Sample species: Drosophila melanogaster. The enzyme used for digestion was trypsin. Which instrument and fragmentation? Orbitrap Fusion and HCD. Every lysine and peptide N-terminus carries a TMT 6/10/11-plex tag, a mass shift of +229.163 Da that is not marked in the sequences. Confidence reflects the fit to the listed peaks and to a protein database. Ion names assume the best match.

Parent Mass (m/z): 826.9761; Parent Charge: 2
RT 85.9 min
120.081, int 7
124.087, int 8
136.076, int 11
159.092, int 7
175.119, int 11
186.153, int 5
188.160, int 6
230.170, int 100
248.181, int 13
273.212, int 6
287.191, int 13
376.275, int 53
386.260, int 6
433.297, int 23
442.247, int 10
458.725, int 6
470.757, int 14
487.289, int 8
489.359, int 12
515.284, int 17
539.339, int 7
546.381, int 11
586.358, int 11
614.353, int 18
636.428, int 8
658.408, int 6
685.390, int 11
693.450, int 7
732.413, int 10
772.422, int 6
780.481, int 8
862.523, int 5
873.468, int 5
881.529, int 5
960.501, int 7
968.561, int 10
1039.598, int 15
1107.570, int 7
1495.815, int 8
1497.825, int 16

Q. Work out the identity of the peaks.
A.
376.275 y1
433.297 y2
546.381 y3
693.450 y4
780.481 y5
881.529 y6
968.561 y7
1039.598 y8
287.191 b1
515.284 b3
614.353 b4
685.390 b5
772.422 b6
873.468 b7
960.501 b8
1107.570 b9
487.289 a3
586.358 a4
120.081 immonium F
230.170 cleaved tag

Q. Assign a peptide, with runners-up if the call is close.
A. GPMVASTSFLGK [99%]

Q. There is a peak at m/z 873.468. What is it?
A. Ion b7 is the peak at m/z 873.468: the first 7 residues (GPMVAST), charge 1+.

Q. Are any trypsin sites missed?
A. There are none.

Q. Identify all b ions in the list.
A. b1, b3, b4, b5, b6, b7, b8 and b9.

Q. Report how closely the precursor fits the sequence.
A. +0.2 ppm, based on a calculated m/z of 826.9759.